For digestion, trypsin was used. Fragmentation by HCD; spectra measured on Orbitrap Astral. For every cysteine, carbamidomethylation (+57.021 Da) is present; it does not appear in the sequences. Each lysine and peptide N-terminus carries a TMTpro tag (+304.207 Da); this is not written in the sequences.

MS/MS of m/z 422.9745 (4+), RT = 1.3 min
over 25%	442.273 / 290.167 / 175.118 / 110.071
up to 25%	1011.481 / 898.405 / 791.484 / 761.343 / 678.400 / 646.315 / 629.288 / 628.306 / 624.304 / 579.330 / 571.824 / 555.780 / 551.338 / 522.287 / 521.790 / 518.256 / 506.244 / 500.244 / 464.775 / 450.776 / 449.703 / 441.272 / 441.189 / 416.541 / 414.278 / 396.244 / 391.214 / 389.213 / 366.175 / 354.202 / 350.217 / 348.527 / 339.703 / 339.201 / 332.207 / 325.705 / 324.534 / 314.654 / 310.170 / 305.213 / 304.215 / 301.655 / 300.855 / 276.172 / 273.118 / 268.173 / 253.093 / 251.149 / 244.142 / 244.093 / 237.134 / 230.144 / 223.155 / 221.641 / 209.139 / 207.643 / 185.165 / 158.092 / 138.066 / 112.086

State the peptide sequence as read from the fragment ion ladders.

With a charge of 4+, the precursor at m/z 422.9745 amounts to 1687.869 Da as a neutral molecule.

y series read C-terminus first; origin at water plus a proton (19.018):
y1 175.118: +156.100 = R
y3 389.213: +214.095 = a gap that may be D + V (this step gives no order)
y4 518.256: +129.043 = E
y5 646.315: +128.059 = Q
y6 761.343: +115.028 = D
y7 898.405: +137.062 = H
y8 1011.481: +113.076 = L/I
From the end of the y ladder to the whole peptide (MH+): 677.40 = a gap, not read here

The b ladder begins at 1.007 (a proton) and is read from the N-terminus:
b1 442.273: +441.266 = H with the terminal +304.21
b2 579.330: +137.057 = H
b3 678.400: +99.070 = V
b4 791.484: +113.084 = L/I

These steps get as far as HHVLHDQE[214.095 Da]R, leaving the gaps open. Leu and Ile weigh the same, so both are written L.

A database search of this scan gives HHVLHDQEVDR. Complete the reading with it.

- VD: calculated 214.095, observed 214.095
Whole peptide: calculated 1687.872 Da, measured 1687.869.

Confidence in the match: 99%
Fragment assignments:
175.118: y1
389.213: y3
518.256: y4
646.315: y5
761.343: y6
898.405: y7
449.703: y7^2
1011.481: y8
506.244: y8^2
555.780: y9^2
624.304: y10^2
416.541: y10^3
442.273: b1
221.641: b1^2
579.330: b2
290.167: b2^2
678.400: b3
339.703: b3^2
791.484: b4
396.244: b4^2
464.775: b5^2
522.287: b6^2
348.527: b6^3
391.214: b7^3
158.092: y1-NH3
273.118: y2-NH3
500.244: y4-H2O
628.306: y5-H2O
629.288: y5-NH3
314.654: y5-H2O^2
441.189: y7-NH3^2
414.278: a1
551.338: a2
209.139: internal HV-CO
223.155: internal LH-CO
237.134: internal HV
244.093: internal DQ
251.149: internal LH
253.093: internal HD
350.217: internal HVL
366.175: internal LHD
110.071: immonium H
112.086: immonium R-NH3
305.213: whole tag